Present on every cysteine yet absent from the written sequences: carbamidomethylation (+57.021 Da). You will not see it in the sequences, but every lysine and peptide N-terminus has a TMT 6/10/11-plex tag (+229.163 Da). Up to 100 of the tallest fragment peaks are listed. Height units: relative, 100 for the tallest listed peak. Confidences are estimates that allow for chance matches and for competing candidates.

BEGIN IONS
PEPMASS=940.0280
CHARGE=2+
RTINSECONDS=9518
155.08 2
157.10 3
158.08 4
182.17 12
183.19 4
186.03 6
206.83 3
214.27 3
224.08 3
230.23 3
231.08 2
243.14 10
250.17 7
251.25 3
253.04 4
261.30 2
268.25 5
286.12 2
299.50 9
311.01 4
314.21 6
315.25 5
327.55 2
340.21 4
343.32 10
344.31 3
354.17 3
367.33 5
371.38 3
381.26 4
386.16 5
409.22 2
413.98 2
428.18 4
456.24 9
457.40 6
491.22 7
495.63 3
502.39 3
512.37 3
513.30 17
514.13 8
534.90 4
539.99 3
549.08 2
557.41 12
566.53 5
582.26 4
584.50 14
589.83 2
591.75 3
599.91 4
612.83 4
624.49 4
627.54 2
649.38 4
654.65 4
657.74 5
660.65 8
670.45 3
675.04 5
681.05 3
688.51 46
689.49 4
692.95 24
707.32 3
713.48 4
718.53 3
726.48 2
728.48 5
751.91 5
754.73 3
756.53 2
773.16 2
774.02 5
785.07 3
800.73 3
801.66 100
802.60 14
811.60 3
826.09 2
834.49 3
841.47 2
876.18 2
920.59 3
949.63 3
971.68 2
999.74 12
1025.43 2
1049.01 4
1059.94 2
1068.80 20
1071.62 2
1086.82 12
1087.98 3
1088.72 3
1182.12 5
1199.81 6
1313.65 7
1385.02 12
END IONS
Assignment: IITMLPTSINAIEAY 99%
Mods: only the fixed ones
Monoisotopic mass: 1878.0375 Da
Intensity explained: 45%
Cleavages seen: 11 of 14
Taxon: Homo sapiens
Precursor neutral mass: 1878.041 Da
Peptide ends: one end was not made by the enzyme
Assigned peaks:
182.17 → y1
343.32 → b1
456.24 → b2
557.41 → b3
566.53 → y5
660.65 → a4
670.45 → b4-H2O
688.51 → b4
689.49 → b4 M+1
801.66 → b5
802.60 → b5 M+1
999.74 → b7
1068.80 → b8-H2O
1086.82 → b8
1087.98 → b8 M+1
1199.81 → b9
1385.02 → b11

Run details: The biological material was derived from Homo sapiens. Proteolysis: trypsin. The peptide ions were fragmented by HCD; the mass spectrometer was Orbitrap Fusion. MS2 resolution: low (0.5 m/z tolerance).